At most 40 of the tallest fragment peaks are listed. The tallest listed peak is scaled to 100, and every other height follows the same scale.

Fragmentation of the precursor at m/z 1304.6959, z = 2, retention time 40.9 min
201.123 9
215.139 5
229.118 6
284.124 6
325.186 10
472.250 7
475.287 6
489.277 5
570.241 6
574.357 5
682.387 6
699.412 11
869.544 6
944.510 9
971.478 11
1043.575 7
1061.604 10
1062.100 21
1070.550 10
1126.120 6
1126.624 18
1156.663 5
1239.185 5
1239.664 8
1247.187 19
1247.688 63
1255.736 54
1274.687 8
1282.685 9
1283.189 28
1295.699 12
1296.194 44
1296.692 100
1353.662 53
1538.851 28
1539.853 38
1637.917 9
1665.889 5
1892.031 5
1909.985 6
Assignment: DLEETLNRVPADVIVSGTPINISR
Probability correct: 0.99
Not ruled out: none close
Mods: none
Formula: C112H190N32O39
Error: -3.7 ppm
Backbone bonds with an ion: 12 of 23
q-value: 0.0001
Protein: CobW/HypB/UreG nucleotide-binding domain-containing protein (COPRO5265_1089, B5Y9F3)
Measured neutral mass: 2607.377 Da
Peak assignments:
201.123 9 a2
215.139 5 internal TL
229.118 6 b2
284.124 6 internal PAD
325.186 10 internal PIN
472.250 7 y4-NH3
475.287 6 none
489.277 5 y4
570.241 6 b5-H2O
574.357 5 none
682.387 6 y6-NH3
699.412 11 y6
869.544 6 none
944.510 9 y9
971.478 11 b8
1043.575 7 y10
1061.604 10 y20^2
1062.100 21 y20^2 isotope
1070.550 10 b9
1126.120 6 y21^2
1126.624 18 none
1156.663 5 y11
1239.185 5 none
1239.664 8 none
1247.187 19 y23^2
1247.688 63 none
1255.736 54 y12
1274.687 8 none
1282.685 9 none
1283.189 28 none
1295.699 12 precursor-H2O^2
1296.194 44 precursor-NH3^2
1296.692 100 precursor-NH3^2 isotope
1353.662 53 b12
1538.851 28 y15
1539.853 38 y15 isotope
1637.917 9 y16
1665.889 5 none
1892.031 5 none
1909.985 6 b18

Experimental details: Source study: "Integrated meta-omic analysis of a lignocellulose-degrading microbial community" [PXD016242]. Sample conditions: organism: SEM1b microbial consortium (Ruminiclostridium thermocellum, Coprothermobacter proteolyticus, Methanothermobacter thermautotrophicus and others); material: cells from culture; medium: spruce cellulose medium; time: 18 h. The peptides come from proteins digested with trypsin. Instrument used: Q Exactive. Fragmentation used: HCD.